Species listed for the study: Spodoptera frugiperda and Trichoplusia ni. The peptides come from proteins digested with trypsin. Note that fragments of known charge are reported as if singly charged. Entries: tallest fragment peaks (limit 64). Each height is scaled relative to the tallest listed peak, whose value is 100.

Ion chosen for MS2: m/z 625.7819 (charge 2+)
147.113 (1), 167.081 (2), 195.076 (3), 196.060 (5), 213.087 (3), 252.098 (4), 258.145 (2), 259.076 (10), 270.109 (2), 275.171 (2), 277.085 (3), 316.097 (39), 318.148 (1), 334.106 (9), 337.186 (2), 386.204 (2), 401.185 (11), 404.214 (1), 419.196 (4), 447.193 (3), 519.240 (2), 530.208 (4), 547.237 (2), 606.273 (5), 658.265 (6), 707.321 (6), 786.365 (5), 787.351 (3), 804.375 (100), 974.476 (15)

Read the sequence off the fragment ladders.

The precursor appears at m/z 625.7819 with charge 2+; its neutral mass is 1249.549 Da.

The y-ion series, read from the C-terminus, with a start of 19.018 (water plus a proton):
y1 147.113: +128.095 = K
y2 275.171: +128.058 = Q
y3 404.214: +129.043 = E
y4 519.240: +115.026 = D
y5 606.273: +87.033 = S
y6 707.321: +101.048 = T
y7 804.375: +97.054 = P
y9 974.476: +170.101 = a gap (could be A + V, or G + L/I, in either order)
From the last y ion to the intact peptide (MH+): 276.08 = a gap (could be E + M(+15.99), in either order)

From the N-terminus, the b series, with one proton (1.007) as its origin:
b2 277.085: +276.078 = a gap (could be E + M(+15.99), in either order)
b3 334.106: +57.021 = G
b4 447.193: +113.087 = L/I

Combined: [gap 276.078]GLPTSDEQK. These steps give only the mass of each gap. L is written for L/I.

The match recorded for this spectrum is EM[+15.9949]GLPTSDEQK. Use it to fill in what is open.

Gap 276.078 -> EM[+15.9949] (276.078)
Whole peptide: calculated 1249.550 Da, measured 1249.549.

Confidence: confident
Fragment matches:
y1 147.113
y2 275.171
y3 404.214
y4 519.240
y5 606.273
y6 707.321
y7 804.375
y9 974.476
b2 277.085
b3 334.106
b4 447.193
y2-17 258.145
y3-18 386.204
y7-18 786.365
y7-17 787.351
b2-64 213.087
b2-18 259.076
b3-64 270.109
b3-18 316.097
a4 419.196
internal-M[+15.9949]GL 318.148
internal-PTSDE 530.208
internal-PTSDEQ 658.265